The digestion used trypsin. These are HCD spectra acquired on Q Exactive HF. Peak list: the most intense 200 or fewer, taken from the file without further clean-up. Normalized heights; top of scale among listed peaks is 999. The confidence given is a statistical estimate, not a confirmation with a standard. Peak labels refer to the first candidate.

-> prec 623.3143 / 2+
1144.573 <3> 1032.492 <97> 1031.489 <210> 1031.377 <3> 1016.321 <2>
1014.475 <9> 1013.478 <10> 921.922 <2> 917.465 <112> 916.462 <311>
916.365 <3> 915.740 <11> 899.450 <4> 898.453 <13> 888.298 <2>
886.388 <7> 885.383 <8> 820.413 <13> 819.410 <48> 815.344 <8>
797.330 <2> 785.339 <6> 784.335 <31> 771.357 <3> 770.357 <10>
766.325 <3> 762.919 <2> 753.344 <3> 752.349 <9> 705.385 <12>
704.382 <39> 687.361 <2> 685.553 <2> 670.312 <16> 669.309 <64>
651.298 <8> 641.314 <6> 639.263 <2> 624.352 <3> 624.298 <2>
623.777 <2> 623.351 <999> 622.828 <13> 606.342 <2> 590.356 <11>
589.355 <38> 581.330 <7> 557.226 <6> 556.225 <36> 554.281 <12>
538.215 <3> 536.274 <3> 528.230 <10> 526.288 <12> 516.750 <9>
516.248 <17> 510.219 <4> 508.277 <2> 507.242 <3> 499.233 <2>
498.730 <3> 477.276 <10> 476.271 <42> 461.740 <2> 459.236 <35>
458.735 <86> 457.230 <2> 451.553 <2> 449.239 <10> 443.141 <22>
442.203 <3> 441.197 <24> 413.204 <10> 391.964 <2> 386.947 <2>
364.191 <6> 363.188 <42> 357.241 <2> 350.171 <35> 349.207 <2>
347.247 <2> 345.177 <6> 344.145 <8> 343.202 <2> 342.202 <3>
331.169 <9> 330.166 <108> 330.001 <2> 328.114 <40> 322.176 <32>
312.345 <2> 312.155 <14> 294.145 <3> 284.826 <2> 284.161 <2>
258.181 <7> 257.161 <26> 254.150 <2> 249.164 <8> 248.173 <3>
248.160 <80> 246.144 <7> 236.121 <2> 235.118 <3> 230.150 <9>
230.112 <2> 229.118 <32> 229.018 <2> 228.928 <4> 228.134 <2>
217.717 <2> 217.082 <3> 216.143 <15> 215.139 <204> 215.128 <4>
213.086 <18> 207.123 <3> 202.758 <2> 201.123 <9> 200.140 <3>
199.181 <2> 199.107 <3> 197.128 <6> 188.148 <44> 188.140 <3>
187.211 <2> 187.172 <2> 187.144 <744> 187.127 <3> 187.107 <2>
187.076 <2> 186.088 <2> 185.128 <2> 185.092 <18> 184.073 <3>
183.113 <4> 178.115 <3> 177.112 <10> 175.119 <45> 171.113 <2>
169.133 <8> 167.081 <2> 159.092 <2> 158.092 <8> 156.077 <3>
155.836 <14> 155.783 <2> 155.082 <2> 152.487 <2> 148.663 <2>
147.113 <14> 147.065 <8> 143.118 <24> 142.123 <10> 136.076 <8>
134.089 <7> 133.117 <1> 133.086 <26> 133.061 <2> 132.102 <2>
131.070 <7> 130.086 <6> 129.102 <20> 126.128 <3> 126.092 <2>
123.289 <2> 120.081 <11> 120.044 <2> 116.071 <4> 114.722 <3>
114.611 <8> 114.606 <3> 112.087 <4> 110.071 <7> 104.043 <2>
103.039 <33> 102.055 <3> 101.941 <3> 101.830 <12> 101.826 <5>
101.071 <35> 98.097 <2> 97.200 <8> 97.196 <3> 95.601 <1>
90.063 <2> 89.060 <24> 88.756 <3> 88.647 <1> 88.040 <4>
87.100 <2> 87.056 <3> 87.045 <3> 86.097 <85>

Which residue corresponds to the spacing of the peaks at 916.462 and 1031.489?
The residue mass of aspartate (D) is 115.027, which matches the gap of 115.027.

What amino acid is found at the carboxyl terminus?
Lysine, symbol K.

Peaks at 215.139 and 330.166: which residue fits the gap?
For a gap of 115.027, the match is aspartate (D), with residue mass 115.027.

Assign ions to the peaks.
86.097 = imm. L/I, 87.100 = imm. L/I isotope, 88.040 = imm. D, 129.102 = y1-H2O, 130.086 = y1-NH3, 147.113 = y1, 185.092 = int DP-CO, 187.144 = a2, 197.128 = b2-H2O, 201.123 = int LD-CO, 213.086 = int DP, 215.139 = b2, 216.143 = b2 isotope, 217.082 = int DT, 229.118 = int LD, 230.150 = y2-H2O, 248.160 = y2, 249.164 = y2 isotope, 312.155 = b3-H2O, 328.114 = int DPD, 330.166 = b3, 331.169 = b3 isotope, 342.202 = int DLL, 343.202 = int DLL isotope, 344.145 = int DDL, 345.177 = y3-H2O, 363.188 = y3, 364.191 = y3 isotope, 441.197 = int LDPD, 442.203 = int LDPD isotope, 443.141 = int DPDD, 457.230 = int DDLL, 458.735 = y8 2+, 459.236 = y8 2+ isotope, 476.271 = y4, 477.276 = y4 isotope, 507.242 = y9-H2O 2+, 516.248 = y9 2+, 516.750 = y9 2+ isotope, 554.281 = int PDDLL, 589.355 = y5, 590.356 = y5 isotope, 639.263 = b6-H2O, 669.309 = int PDDLLD, 670.312 = int PDDLLD isotope, 687.361 = y6-NH3, 704.382 = y6, 705.385 = y6 isotope, 752.349 = b7-H2O, 770.357 = b7, 771.357 = b7 isotope, 819.410 = y7, 820.413 = y7 isotope, 898.453 = y8-H2O, 899.450 = y8-H2O isotope, 916.462 = y8, 917.465 = y8 isotope, 1013.478 = y9-H2O, 1014.475 = y9-H2O isotope, 1031.489 = y9, 1032.492 = y9 isotope, 1144.573 = y10

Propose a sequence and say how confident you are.
TLDPDDLLDTK 0.99

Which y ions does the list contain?
y1, y2, y3, y4, y5, y6, y7, y8, y9 and y10.

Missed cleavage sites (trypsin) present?
No, none.

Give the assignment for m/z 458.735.
m/z 458.735 = y8 2+; the last 8 residues (PDDLLDTK), charge 2+.

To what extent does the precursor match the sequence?
Error +0.3 ppm vs. calculated m/z 623.3141.